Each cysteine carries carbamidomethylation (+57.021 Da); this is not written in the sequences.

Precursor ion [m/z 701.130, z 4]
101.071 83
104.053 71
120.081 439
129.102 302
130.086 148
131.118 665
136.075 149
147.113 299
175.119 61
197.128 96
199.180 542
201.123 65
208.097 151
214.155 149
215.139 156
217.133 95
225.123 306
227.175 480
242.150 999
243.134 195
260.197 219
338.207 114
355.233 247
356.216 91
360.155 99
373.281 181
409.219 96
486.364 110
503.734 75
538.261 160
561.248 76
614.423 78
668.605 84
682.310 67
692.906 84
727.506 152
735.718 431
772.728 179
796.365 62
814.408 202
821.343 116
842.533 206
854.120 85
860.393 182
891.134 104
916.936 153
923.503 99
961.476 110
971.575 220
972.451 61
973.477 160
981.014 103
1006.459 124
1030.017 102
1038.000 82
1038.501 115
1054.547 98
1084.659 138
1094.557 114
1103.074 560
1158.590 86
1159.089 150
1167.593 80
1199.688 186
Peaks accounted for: imm. Q 101.071 | imm. F 120.081 | y1-H2O 129.102 | y1-NH3 130.086 | y1 147.113 | LL-CO internal 199.180 | a2 214.155 | LE-CO internal 215.139 | b2-NH3 225.123 | LL internal 227.175 | b2 242.150 | LE internal 243.134 | y2 260.197 | b3-NH3 338.207 | b3 355.233 | LLE internal 356.216 | PFD internal 360.155 | y3 373.281 | y4 486.364 | y5 614.423 | y12^2 692.906 | y6 727.506 | y18^3 735.718 | PFDKW[Dioxidation]D internal 821.343 | y7 842.533 | y21^3 854.120 | y15^2 923.503 | y8 971.575 | y16^2 981.014 | b17^2 1038.000 | b17^2 iso1 1038.501 | y17^2 1054.547 | y9 1084.659 | y18^2 1103.074 | y19-NH3^2 1159.089 | y19^2 1167.593 | y10 1199.688
Call: LQLLEPFDKW[Dioxidation]DGKDLEDLQILIK (fairly confident, 85%)
Molecular formula: C129H205N29O40 | Calculated monoisotopic mass: 2800.4899 Da | Explained intensity: 70% | Bond coverage: 18 of 22 | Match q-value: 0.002 | From protein: Aconitate hydratase, mitochondrial (ACO2, Q99798) | Residues: 565-587 | Residues whose order the peaks leave open: L1-Q2, K9-D11, G12-K13

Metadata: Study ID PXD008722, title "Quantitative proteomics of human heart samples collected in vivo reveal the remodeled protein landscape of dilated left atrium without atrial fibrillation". Sample source (organism): Homo sapiens. The sample: material: right atrium biopsy; clinical group: mitral valve regurgitation; fraction: 5. The protease used was trypsin. The instrument was Q Exactive, and the fragmentation method was HCD.